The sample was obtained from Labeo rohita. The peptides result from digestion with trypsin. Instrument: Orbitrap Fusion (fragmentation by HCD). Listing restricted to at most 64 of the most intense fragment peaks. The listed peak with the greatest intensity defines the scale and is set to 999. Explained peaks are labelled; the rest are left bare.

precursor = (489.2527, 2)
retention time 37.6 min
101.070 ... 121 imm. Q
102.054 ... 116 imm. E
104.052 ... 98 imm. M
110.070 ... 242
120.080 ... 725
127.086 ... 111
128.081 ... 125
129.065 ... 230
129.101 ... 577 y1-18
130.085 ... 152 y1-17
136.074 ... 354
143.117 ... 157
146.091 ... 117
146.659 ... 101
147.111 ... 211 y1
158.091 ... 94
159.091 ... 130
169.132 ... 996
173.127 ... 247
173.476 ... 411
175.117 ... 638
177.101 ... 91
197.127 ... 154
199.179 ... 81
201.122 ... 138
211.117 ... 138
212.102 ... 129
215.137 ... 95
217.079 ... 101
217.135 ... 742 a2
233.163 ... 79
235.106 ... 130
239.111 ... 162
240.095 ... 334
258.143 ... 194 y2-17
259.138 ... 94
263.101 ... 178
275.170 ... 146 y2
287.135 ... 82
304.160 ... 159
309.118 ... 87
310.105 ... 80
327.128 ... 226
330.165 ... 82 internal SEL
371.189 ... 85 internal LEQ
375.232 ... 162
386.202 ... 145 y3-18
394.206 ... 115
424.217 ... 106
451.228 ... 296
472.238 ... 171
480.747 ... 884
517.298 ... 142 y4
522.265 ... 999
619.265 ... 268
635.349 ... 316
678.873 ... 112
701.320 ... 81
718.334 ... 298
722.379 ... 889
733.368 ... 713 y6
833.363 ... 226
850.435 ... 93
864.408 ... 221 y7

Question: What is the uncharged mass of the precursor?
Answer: 976.491 Da. Working: subtract the proton mass 1.00728 from the m/z, then multiply by 2.

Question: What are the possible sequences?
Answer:
- LMSELEQK - almost certain
Likely also present: QQSIAFER [z=2] - 175.117 y1, 304.160 y2, 451.228 y3, 522.265 y4, 635.349 y5, 722.379 y6, 850.435 y7